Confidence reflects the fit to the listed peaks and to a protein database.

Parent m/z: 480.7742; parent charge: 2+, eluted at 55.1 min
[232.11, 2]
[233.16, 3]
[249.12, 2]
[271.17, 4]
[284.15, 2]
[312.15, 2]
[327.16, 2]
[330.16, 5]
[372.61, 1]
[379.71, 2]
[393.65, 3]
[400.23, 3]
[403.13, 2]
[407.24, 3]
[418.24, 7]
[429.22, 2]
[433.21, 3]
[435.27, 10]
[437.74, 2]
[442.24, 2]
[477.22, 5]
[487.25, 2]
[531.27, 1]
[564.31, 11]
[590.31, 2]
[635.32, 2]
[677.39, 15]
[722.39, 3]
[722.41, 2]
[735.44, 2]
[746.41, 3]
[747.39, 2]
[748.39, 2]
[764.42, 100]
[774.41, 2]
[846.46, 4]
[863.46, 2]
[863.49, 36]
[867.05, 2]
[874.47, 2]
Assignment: PVSIEFIR
Match probability: 0.99
Mods: none; Share of listed intensity explained: 76%; Bond coverage: 5 of 7; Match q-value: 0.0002; Cleavage: one end was not made by the enzyme
Labelled peaks:
ion	m/z
y(6)	764.42
y(7)	863.49
y(5)	677.39
y(4)	564.31
y(3)	435.27
y(3)-NH3	418.24
internal SIE	330.16
y(2)-NH3	271.17
y(7)-NH3	846.46
y(6)-H2O	746.41
internal SIE-H2O	312.15
y(6)-NH3	747.39

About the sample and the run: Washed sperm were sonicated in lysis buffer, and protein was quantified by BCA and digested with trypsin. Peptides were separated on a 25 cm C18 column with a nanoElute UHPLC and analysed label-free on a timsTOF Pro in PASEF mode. The sample: organism: Macaca fascicularis; material: sperm. Enzyme used for proteolysis: trypsin. Instrument of acquisition: timsTOF Pro.